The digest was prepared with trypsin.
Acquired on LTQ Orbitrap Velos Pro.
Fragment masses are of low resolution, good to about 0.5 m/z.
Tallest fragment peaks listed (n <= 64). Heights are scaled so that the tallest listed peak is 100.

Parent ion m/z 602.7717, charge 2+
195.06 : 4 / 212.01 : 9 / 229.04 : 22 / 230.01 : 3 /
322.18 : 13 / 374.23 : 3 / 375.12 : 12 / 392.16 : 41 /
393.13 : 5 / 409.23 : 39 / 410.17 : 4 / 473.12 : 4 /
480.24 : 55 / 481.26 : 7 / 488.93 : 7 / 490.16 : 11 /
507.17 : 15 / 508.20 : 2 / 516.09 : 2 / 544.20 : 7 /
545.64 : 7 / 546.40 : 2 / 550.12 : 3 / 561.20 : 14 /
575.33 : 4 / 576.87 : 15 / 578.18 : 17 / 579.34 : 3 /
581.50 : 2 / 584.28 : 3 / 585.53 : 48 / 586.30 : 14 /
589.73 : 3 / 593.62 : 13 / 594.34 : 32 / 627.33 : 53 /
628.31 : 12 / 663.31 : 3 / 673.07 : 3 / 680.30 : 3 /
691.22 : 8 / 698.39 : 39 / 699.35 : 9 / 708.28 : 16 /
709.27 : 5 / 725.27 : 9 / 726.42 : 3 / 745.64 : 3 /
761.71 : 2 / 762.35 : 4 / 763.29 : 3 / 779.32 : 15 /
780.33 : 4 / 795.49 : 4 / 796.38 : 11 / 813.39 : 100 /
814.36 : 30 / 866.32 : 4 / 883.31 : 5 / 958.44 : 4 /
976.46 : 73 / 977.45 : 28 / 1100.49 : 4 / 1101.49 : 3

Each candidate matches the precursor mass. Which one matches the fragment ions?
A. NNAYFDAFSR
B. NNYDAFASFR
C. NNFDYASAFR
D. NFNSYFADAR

Answer: B, NNYDAFASFR.

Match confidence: 99%
Assigned peaks: 322.18 y2 | 409.23 y3 | 480.24 y4 | 627.33 y5 | 698.39 y6 | 813.39 y7 | 976.46 y8 | 229.04 b2 | 392.16 b3 | 507.17 b4 | 578.18 b5 | 725.27 b6 | 883.31 b8 | 680.30 y6-H2O | 958.44 y8-H2O | 212.01 b2-NH3 | 374.23 b3-H2O | 375.12 b3-NH3 | 490.16 b4-NH3 | 561.20 b5-NH3 | 708.28 b6-NH3 | 779.32 b7-NH3 | 866.32 b8-NH3 | 796.38 b7 or y7-NH3 | 593.62 p-H2O++ | 393.13 b3 M+1 | 410.17 y3 M+1 | 481.26 y4 M+1 | 508.20 b4 M+1 | 579.34 b5 M+1 | 628.31 y5 M+1 | 699.35 y6 M+1 | 709.27 b6-NH3 M+1 | 726.42 b6 M+1 | 780.33 b7-NH3 M+1 | 814.36 y7 M+1 | 977.45 y8 M+1